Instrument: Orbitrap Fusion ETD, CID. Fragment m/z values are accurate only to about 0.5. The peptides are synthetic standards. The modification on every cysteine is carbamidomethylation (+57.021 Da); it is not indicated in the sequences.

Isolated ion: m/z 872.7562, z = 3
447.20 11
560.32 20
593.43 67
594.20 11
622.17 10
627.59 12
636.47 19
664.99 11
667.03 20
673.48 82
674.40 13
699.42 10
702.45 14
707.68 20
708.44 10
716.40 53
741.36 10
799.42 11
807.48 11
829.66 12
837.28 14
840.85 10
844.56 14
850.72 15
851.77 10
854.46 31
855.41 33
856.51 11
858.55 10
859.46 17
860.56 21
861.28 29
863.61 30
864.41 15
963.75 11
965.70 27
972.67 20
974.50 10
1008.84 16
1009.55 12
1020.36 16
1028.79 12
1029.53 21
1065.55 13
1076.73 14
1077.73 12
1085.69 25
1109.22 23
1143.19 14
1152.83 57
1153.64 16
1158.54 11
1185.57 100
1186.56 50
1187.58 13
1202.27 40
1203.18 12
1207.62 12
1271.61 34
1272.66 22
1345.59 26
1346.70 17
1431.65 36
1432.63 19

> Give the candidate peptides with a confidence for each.
VNVSSLSGHNYLCPNDWLLNEGK
Reliability: confident

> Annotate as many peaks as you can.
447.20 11 y(4)
560.32 20 y(5)
593.43 67 y(10)++
594.20 11 ?
622.17 10 ?
627.59 12 ?
636.47 19 b(12)++
664.99 11 ?
667.03 20 ?
673.48 82 y(11)++ or y(6)
674.40 13 ?
699.42 10 ?
702.45 14 ?
707.68 20 ?
708.44 10 ?
716.40 53 b(13)++
741.36 10 ?
799.42 11 ?
807.48 11 ?
829.66 12 ?
837.28 14 ?
840.85 10 ?
844.56 14 ?
850.72 15 ?
851.77 10 ?
854.46 31 ?
855.41 33 ?
856.51 11 ?
858.55 10 ?
859.46 17 y(7)
860.56 21 ?
861.28 29 ?
863.61 30 ?
864.41 15 ?
963.75 11 ?
965.70 27 y(16)++
972.67 20 b(17)++
974.50 10 y(8)
1008.84 16 y(17)++
1009.55 12 ?
1020.36 16 ?
1028.79 12 ?
1029.53 21 ?
1065.55 13 y(18)++
1076.73 14 b(19)-H2O++
1077.73 12 ?
1085.69 25 b(19)++
1109.22 23 y(19)++
1143.19 14 ?
1152.83 57 y(20)++
1153.64 16 ?
1158.54 11 b(11)
1185.57 100 y(10)
1186.56 50 y(10) iso1
1187.58 13 ?
1202.27 40 y(21)++
1203.18 12 ?
1207.62 12 ?
1271.61 34 b(12)
1272.66 22 b(12) iso1
1345.59 26 y(11)
1346.70 17 y(11) iso1
1431.65 36 b(13)
1432.63 19 b(13) iso1

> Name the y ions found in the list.
y4, y5, y7, y8, y10, y11, y16, y17, y18, y19, y20 and y21.